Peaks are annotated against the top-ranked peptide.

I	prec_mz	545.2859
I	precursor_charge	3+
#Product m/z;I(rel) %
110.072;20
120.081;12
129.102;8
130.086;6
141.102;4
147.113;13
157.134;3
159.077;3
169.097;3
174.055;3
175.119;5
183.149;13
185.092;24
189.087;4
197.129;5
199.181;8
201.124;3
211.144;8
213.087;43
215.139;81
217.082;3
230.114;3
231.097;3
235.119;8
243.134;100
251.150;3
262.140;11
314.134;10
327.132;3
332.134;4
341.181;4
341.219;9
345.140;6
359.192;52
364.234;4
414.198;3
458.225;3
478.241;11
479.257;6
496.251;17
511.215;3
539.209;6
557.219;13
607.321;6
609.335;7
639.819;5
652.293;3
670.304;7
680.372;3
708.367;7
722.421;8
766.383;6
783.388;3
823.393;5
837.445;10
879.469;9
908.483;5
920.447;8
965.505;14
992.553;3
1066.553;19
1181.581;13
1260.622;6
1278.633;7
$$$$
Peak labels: 147.113 [y1 +K], 262.140 [y2 +D], 359.192 [y3 +P], 496.251 [y4 +H], 609.335 [y5 +I], 722.421 [y6 +I], 837.445 [y7 +D], 908.483 [y8 +A], 965.505 [y9 +G], 1066.553 [y10 +T], 1181.581 [y11 +D], 1278.633 [y12 +P], 639.819 [y12²⁺], 243.134 [b2 +LE], 129.102 [y1-H2O], 130.086 [y1-NH3], 341.181 [y3-H2O], 478.241 [y4-H2O], 1260.622 [y12-H2O], 215.139 [a2], 159.077 [TG internal], 183.149 [IP-CO internal], 185.092 [PD-CO internal], 189.087 [DT-CO internal], 211.144 [IP internal], 213.087 [PD internal], 217.082 [DT internal], 230.114 [TGA internal], 235.119 [HP internal], 251.150 [IH internal], 314.134 [PDT internal], 345.140 [DTGA internal], 364.234 [IIH internal], 557.219 [PDTGAD internal], 110.072 [immonium H]
Best match: LEIPDTGADIIHPDK
Reliability: very high, 99%
Calculated mass: 1632.8359 Da; Explained intensity: 79%; Bonds covered: 13 of 14

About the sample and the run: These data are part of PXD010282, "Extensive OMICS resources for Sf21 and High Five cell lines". The study's record names Spodoptera frugiperda and Trichoplusia ni. The peptides come from proteins digested with trypsin. The peak lists were processed by MaxQuant, which moves fragments of known charge to their 1+ m/z.